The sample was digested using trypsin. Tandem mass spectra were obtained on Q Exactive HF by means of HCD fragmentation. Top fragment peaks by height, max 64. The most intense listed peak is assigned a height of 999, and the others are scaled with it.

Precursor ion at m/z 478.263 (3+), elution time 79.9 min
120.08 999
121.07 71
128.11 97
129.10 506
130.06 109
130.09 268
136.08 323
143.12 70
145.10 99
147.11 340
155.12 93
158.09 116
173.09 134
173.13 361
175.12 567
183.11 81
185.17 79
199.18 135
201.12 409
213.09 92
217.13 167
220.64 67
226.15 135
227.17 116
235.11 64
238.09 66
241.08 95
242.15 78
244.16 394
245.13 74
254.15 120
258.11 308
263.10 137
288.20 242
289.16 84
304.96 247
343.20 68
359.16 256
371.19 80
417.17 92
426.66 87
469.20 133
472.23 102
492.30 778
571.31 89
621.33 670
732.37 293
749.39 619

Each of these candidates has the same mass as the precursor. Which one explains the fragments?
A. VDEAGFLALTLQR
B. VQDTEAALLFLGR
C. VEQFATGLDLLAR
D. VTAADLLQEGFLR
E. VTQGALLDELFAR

Answer D: VTAADLLQEGFLR.

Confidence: 0.99
Fragment ions: imm(F) = 120.08, internal TA-28 = 145.10, y1-17 = 158.09, internal TA = 173.09, a2 = 173.13, y1 = 175.12, b2-18 = 183.11, internal LL-28 = 199.18, b2 = 201.12, internal LL = 227.17, internal LQ = 242.15, a3 = 244.16, b3-18 = 254.15, internal QE = 258.11, y2 = 288.20, b4 = 343.20, internal TAAD = 359.16, internal LQE = 371.19, y4 = 492.30, b6 = 571.31, y5 = 621.33, y6-17 = 732.37, y6 = 749.39